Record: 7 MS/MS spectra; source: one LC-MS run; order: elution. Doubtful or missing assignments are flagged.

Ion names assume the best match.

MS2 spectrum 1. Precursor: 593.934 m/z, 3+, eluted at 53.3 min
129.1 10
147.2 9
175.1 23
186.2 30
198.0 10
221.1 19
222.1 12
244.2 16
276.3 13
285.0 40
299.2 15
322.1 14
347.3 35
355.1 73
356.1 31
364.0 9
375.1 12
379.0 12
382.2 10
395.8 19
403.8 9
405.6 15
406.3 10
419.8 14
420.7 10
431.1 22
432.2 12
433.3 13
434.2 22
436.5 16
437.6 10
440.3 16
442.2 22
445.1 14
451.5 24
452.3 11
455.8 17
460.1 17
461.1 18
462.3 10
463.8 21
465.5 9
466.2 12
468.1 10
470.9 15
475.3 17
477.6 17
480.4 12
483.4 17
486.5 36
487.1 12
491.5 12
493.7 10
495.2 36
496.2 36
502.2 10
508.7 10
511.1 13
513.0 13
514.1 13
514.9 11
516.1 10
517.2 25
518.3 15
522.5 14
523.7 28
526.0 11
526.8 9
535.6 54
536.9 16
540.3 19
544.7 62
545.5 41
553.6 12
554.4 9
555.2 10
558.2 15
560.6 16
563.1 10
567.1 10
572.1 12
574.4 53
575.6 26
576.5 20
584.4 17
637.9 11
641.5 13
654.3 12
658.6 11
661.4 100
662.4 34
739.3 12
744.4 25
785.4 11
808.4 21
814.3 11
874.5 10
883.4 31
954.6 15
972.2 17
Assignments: a1 129.1; y1 175.1; b2 244.2; y2 276.3; y3 347.3; y9^2 440.3; b10^2 486.5; y5 517.2; b6-H3PO4 558.2; y6 574.4; y6 isotope 575.6; y7 661.4; y7 isotope 662.4; b7-H2O 739.3; y8 808.4; b8 814.3; b9-H2O 883.4
Hits:
- RSS[+79.9663]STGTGSAM[+15.9949]SGGLATR | doubtful, 30%
- RSSS[+79.9663]TGTGSAM[+15.9949]SGGLATR | doubtful, 30%
- RSSSTGT[+79.9663]GSAM[+15.9949]SGGLATR | doubtful, 15%
- RS[+79.9663]SSTGTGSAM[+15.9949]SGGLATR | doubtful, 10%
These differ only in where the modification sits.

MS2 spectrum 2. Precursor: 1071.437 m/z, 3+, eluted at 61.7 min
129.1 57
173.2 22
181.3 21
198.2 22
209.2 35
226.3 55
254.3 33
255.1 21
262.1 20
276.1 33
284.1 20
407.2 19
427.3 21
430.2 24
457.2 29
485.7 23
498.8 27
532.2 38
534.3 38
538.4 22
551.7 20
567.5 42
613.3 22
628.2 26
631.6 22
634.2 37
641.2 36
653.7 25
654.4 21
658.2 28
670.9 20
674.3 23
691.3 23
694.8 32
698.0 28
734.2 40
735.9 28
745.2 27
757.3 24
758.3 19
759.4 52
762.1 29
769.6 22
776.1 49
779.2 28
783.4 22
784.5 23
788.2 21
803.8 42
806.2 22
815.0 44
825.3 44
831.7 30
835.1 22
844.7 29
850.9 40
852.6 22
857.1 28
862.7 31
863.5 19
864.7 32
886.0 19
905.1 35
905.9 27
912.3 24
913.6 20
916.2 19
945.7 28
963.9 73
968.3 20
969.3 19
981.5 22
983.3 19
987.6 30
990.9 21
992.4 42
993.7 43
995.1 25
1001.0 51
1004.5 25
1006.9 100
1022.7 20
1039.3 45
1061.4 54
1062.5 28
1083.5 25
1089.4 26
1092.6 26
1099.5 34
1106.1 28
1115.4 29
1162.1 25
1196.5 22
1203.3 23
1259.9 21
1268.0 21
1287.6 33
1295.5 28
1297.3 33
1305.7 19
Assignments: a2 198.2; b2 226.3; y2 276.1; y4 534.3; b12-H3PO4^2 613.3; y6 734.2; y12^2 759.4; b8 783.4; y14^2 or b9-H3PO4 852.6; b17-H3PO4^2 857.1; y16^2 945.7; b10-H3PO4 981.5; y8 992.4; y9-H3PO4 or b10-H2O 1061.4; y10 1287.6
Hits:
- KPSIGGDKS[+79.9663]EEDGEGEDDKS[+79.9663]EETVEETR | tentative, 50%
- KPS[+79.9663]IGGDKSEEDGEGEDDKS[+79.9663]EETVEETR | tentative, 40%
These differ only in where the modification sits.

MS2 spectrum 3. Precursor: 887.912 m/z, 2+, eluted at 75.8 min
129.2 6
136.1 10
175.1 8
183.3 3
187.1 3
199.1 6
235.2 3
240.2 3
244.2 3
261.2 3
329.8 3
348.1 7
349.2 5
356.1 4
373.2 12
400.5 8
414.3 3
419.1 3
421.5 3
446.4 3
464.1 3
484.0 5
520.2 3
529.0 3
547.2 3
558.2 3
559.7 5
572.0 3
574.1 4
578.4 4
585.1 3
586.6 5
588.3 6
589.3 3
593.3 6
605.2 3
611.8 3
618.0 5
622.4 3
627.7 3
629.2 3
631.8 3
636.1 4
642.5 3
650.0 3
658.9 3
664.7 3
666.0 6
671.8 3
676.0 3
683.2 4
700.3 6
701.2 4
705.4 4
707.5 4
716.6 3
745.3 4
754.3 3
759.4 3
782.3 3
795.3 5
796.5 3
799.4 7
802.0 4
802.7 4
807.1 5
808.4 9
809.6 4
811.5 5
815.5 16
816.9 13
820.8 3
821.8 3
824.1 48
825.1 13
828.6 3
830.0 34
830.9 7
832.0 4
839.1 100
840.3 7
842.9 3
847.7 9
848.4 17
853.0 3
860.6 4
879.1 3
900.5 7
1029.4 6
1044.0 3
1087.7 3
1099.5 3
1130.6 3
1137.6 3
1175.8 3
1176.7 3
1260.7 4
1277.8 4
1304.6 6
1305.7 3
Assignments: y1 175.1; b2 244.2; y3-NH3 356.1; y3 373.2; b5-H3PO4 547.2; y6 700.3; y6 isotope 701.2; y7 799.4; precursor-H3PO4^2 839.1; y8 900.5; y9 1029.4; y10 1130.6; b12-H3PO4 1304.6; b12-H3PO4 isotope 1305.7
Hits:
- RSSS[+79.9663]FTETVPTEPTR | leaning, 80%
- RSS[+79.9663]SFTETVPTEPTR | doubtful, 5%
- RSSSFTET[+79.9663]VPTEPTR | doubtful, 5%
These differ only in where the modification sits.

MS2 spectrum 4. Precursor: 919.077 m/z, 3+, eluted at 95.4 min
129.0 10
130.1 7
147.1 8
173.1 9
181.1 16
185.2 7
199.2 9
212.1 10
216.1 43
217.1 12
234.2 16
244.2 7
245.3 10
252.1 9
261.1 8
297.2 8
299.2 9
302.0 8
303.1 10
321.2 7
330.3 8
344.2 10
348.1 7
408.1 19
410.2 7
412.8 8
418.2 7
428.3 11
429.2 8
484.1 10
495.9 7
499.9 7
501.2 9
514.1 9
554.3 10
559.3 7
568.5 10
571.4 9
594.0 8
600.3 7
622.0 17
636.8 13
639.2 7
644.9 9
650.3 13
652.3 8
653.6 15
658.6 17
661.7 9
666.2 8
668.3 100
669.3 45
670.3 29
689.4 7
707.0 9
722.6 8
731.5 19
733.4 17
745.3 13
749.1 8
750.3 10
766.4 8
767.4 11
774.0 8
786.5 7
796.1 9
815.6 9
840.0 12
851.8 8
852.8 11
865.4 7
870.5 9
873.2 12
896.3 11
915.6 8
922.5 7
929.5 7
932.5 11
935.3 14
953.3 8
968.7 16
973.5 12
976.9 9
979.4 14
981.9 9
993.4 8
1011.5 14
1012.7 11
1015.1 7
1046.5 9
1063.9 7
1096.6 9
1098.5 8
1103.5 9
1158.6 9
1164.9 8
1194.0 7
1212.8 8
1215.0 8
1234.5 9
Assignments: y1 147.1; b2 216.1; y2 234.2; b3 303.1; y3 321.2; y4 408.1; y5 571.4; y6 668.3; y6 isotope 669.3; y7 767.4; y17^2 973.5; y9 1011.5; b22-H3PO4^2 1212.8; b11 1234.5
Hits:
- SQSQTYDSISHTQNS[+79.9663]PFVPYSSSK | tentative, 55%
- SQSQTYDSISHT[+79.9663]QNSPFVPYSSSK | doubtful, 20%
- SQSQTYDSIS[+79.9663]HTQNSPFVPYSSSK | doubtful, 15%
- SQSQTYDS[+79.9663]ISHTQNSPFVPYSSSK | doubtful, 5%
These differ only in where the modification sits.

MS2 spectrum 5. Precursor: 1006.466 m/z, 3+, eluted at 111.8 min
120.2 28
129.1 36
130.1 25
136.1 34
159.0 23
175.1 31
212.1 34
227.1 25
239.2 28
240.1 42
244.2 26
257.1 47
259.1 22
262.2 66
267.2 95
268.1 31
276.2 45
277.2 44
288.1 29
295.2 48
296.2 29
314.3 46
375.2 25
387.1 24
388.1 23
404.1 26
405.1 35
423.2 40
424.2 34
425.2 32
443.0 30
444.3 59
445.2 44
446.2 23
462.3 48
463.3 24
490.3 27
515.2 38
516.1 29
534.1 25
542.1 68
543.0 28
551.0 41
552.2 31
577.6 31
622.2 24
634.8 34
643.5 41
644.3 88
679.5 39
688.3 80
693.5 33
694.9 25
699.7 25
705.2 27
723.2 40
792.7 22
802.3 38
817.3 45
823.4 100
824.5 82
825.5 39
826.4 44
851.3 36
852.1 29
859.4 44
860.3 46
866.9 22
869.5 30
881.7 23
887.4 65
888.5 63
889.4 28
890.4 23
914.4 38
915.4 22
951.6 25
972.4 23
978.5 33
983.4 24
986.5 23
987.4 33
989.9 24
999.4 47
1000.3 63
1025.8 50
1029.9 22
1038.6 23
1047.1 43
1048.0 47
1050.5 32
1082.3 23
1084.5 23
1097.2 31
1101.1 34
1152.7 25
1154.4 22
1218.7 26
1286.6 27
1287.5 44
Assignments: y2-H2O 244.2; y2 262.2; a2 267.2; b2 295.2; y3 375.2; b3 423.2; y4 462.3; y6 688.3; y7 802.3; y21^3 823.4; y14^2 826.4; a8 983.4; y18-H2O^2 1038.6; y11 1286.6
Hits:
- FFQQFEPSEEPTS[+79.9663]PTRQVNPESLDK | leaning, 70%
- FFQQFEPSEEPT[+79.9663]SPTRQVNPESLDK | doubtful, 20%
- FFQQFEPSEEPTSPT[+79.9663]RQVNPESLDK | doubtful, 5%
These differ only in where the modification sits.

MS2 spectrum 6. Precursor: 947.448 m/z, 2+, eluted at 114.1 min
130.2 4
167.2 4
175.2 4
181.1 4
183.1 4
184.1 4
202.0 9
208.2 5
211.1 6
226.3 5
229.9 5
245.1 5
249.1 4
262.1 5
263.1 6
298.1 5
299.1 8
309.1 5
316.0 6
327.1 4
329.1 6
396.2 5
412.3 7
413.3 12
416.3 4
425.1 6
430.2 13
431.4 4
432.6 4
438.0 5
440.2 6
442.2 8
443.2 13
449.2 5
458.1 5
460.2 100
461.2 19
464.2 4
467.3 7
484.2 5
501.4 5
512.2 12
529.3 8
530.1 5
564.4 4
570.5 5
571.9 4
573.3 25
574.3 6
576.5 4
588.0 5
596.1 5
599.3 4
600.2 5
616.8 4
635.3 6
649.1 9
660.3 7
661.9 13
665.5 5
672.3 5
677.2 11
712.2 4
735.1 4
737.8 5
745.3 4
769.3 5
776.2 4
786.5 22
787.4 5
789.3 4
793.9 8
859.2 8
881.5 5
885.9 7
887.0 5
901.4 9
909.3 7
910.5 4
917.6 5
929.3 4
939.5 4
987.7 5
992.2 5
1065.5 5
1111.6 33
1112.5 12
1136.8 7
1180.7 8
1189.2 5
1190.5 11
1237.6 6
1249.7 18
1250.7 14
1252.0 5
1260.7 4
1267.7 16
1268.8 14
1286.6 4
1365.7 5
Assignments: y1 175.2; b2-H2O 184.1; b2 202.0; y2-NH3 245.1; y2 262.1; b3-H2O 298.1; b3-NH3 299.1; b3 316.0; b4-NH3 413.3; b4 430.2; y4-NH3 443.2; y4 460.2; y4 isotope 461.2; b5-NH3 512.2; b5 529.3; y5 573.3; y5 isotope 574.3; b6-NH3 599.3; y6 672.3; y7 786.5; y7 isotope 787.4; y8 901.4; y10 1111.6; y10 isotope 1112.5; y11-H3PO4 1180.7; y12-H3PO4 1267.7; y12-H3PO4 isotope 1268.8; y12 1365.7
Hits:
- NSNNVSS[+79.9663]PLDNVIPTSR | confident, 98%
Stretches of unproven order: N1-S2, S6-S7, P8-L9, P14-T15

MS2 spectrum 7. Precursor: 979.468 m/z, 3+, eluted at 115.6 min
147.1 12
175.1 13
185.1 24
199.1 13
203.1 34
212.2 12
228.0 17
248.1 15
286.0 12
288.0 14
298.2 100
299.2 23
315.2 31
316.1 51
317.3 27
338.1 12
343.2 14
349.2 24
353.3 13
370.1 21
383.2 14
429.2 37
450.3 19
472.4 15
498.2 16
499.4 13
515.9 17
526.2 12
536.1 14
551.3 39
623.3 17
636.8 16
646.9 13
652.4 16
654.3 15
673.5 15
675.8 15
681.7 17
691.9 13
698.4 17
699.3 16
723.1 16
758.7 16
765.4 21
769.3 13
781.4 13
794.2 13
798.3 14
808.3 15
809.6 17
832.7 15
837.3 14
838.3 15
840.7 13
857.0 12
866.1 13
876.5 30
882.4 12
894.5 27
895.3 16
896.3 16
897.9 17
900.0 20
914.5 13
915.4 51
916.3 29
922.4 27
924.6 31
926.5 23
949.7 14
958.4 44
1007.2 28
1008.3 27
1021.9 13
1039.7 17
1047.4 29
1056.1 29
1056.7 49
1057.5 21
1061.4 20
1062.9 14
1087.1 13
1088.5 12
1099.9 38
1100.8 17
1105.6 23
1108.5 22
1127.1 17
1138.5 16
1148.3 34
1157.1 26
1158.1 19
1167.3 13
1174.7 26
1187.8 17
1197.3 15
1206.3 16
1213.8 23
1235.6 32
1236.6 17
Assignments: y1 147.1; a2 or y3^2 175.1; b2-H2O 185.1; b2 203.1; y2 248.1; b3-H2O 298.2; b3 316.1; y3 349.2; b4 429.2; y4 450.3; b5-NH3 526.2; y5 551.3; y6 652.4; b16^2 900.0; b18-H3PO4^2 958.4; b18^2 or y19-H3PO4^2 1007.2; y19^2 1056.1; y20^2 1105.6; b11-H2O 1108.5; y11 1138.5; y12 1235.6
Hits:
- DSIINSPVSGRQS[+79.9663]IS[+79.9663]PTLSNATTTTTK | tentative, 60%
- DSIINSPVS[+79.9663]GRQSIS[+79.9663]PTLSNATTTTTK | doubtful, 15%
- DSIINSPVSGRQSIS[+79.9663]PT[+79.9663]LSNATTTTTK | doubtful, 5%
These differ only in where the modification sits.

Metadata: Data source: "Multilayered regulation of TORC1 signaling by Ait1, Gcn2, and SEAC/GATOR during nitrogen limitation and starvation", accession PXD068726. Biological source: Saccharomyces cerevisiae. The proteins had been digested by trypsin. Acquisition instrument: Orbitrap Fusion Lumos. Fragment tolerance: 0.5 m/z.